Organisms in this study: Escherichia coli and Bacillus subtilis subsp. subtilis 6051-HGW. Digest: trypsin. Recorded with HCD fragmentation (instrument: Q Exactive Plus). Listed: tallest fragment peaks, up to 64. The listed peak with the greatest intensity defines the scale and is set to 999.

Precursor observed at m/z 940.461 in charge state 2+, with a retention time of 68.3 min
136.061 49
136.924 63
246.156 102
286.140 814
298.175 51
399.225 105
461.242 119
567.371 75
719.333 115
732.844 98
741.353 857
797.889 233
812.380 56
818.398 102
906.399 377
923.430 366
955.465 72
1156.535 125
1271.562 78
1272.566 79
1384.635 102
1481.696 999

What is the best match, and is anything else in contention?
ADVLPLDSNHVNTEEAR
ID confidence: near certain

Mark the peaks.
{"246.156": "y2", "286.140": "b3", "399.225": "b4", "719.333": "y6", "732.844": "y13-NH3 2+", "741.353": "y13 2+", "797.889": "y14 2+", "818.398": "y7", "955.465": "y8", "1156.535": "y10", "1271.562": "y11", "1272.566": "y11 M+1", "1384.635": "y12", "1481.696": "y13"}

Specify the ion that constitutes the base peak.
mz=1481.696; ion=y13; description=the last 13 residues (PLDSNHVNTEEAR), charge 1+

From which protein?
Aspartate--tRNA ligase (aspS, Q8XCI7, Escherichia coli), residues 105 to 121.

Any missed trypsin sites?
No.